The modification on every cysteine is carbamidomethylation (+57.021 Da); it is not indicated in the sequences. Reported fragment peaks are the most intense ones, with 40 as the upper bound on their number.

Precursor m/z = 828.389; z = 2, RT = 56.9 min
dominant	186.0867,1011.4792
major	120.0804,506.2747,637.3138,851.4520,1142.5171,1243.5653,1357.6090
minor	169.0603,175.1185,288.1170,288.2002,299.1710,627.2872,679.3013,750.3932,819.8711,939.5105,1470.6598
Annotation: 175.1185 is y1, 288.2002 is y2, 506.2747 is y4, 637.3138 is y5, 750.3932 is y6, 851.4520 is y7, 1011.4792 is y8, 1142.5171 is y9, 1243.5653 is y10, 1357.6090 is y11, 679.3013 is y11^2, 186.0867 is b2, 299.1710 is b3, 169.0603 is b2-NH3, 627.2872 is b6-H2O, 819.8711 is precursor-NH3^2
Hits: {"ANLNTMCTLMSMLR": "99%"}
Elemental formula: C66H118N20O21S4; Monoisotopic mass: 1654.7663 Da; Cleavages seen: 11 of 13; Order not fixed by the main ion series: A1-N2, S11-M12

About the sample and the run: Biological source: Nezara viridula. Salivary glands from four mature females dissected, crushed and sonicated in extraction buffer; reduced, alkylated, cleaned up with a 2D Clean-Up Kit, digested in solution with trypsin; LC-MS/MS on Q Exactive Plus, positive ion mode. Sample details: material: salivary glands; sex and stage: mature female; extract: soluble protein extract, trypsin digest. Proteolysis: trypsin. Data were collected on Q Exactive Plus.